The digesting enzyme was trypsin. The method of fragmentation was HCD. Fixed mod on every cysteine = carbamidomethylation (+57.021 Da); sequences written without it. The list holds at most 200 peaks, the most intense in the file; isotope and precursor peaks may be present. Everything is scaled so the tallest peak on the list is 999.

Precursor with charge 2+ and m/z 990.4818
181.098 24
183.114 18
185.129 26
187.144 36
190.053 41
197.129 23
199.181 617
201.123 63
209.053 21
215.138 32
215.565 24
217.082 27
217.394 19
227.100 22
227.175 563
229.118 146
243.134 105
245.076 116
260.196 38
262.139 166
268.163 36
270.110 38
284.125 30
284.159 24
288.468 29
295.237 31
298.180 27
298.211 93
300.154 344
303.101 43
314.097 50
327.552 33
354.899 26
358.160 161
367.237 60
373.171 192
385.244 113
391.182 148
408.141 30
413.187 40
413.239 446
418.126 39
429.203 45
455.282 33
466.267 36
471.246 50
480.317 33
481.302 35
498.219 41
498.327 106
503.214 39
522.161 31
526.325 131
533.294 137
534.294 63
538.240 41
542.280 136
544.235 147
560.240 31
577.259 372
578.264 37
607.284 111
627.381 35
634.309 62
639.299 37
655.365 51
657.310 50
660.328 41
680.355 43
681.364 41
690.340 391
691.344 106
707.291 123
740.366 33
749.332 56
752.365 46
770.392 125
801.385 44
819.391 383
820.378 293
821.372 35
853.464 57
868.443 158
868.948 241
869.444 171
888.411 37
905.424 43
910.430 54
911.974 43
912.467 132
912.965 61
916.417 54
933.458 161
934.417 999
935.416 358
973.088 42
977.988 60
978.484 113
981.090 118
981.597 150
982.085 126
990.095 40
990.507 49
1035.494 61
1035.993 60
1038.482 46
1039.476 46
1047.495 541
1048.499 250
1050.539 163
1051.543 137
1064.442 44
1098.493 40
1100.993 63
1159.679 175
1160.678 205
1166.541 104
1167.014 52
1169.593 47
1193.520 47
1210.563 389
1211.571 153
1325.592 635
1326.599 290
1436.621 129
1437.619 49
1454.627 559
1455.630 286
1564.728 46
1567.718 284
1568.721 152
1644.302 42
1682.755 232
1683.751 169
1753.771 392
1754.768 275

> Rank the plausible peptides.
ILADLEDYLN(deam)ELWEDK, probability 99%

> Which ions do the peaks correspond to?
262.14: y2, 391.18: y3, 577.26: y4, 690.34: y5, 819.39: y6, 934.42: y7, 1047.50: y8, 1210.56: y9, 1325.59: y10, 1454.63: y11, 1567.72: y12, 1682.76: y13, 1753.77: y14, 227.18: b2, 298.21: b3, 413.24: b4, 526.33: b5, 655.37: b6, 770.39: b7, 933.46: b8, 373.17: y3-H2O, 560.24: y4-NH3, 801.39: y6-H2O, 916.42: y7-H2O, 1193.52: y9-NH3, 1436.62: y11-H2O, 199.18: a2, 385.24: a4, 498.33: a5, 185.13: int. LA, 201.12: int. DL-CO, 215.14: int. LE-CO, 217.08: int. ED-CO, 229.12: int. DL, 243.13: int. LE, 245.08: int. ED, 300.15: int. LAD, 358.16: int. DLE, 408.14: int. EDY, 471.25: int. LN(deam)EL, 578.26: y4+i, 691.34: y5+i, 935.42: y7+i, 1048.50: y8+i, 1211.57: y9+i, 1326.60: y10+i, 1437.62: y11-H2O+i, 1455.63: y11+i, 1568.72: y12+i, 1683.75: y13+i, 1754.77: y14+i

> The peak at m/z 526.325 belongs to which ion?
m/z 526.325: b5, the first 5 residues (ILADL), charge 1+.

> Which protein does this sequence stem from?
Eukaryotic translation initiation factor 3 subunit C-like protein (EIF3CL, B5ME19), residues 109 to 124; it is shared, with other genes numbering 1.

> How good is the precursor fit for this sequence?
Computed m/z 990.4779, giving +4.0 ppm error.

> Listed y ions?
y2, y3, y4, y5, y6, y7, y8, y9, y10, y11, y12, y13 and y14.